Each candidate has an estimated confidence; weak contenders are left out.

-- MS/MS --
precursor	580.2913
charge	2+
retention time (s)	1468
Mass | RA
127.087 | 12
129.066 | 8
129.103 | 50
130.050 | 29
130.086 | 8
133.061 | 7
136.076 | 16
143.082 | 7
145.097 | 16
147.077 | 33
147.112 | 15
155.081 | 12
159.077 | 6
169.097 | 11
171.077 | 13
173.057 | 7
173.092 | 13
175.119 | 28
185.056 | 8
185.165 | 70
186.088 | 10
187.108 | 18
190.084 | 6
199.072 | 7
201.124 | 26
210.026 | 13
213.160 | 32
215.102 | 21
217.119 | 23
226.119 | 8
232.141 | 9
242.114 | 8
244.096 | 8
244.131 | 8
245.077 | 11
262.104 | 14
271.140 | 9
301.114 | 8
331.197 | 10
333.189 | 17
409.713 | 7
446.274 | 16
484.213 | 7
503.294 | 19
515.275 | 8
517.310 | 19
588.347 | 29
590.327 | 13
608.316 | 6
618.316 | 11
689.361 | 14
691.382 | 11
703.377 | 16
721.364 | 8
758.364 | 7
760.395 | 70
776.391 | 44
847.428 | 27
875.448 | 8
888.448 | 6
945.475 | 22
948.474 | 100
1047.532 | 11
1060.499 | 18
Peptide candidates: {"VDGQGDAALTGR": "confident"}
Molecular formula: C46H78N16O19
Calculated monoisotopic mass: 1158.5629 Da
Matched intensity: 27%
Bonds covered: 11 of 11
Neutral mass: 1158.568 Da
Residues the ladder does not order: none
Fragment matches:
175.119 y1
232.141 y2
333.189 y3
446.274 y4
517.310 y5
588.347 y6
703.377 y7
760.395 y8
888.448 y9
945.475 y10
1060.499 y11
215.102 b2
187.108 a2
244.131 a3
301.114 int(DGQ)

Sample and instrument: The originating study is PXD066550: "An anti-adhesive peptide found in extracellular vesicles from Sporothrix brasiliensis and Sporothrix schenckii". Origin (species): Sporothrix sp. Proteolysis: trypsin. Instrument: Orbitrap Exploris 480 (fragmentation by HCD).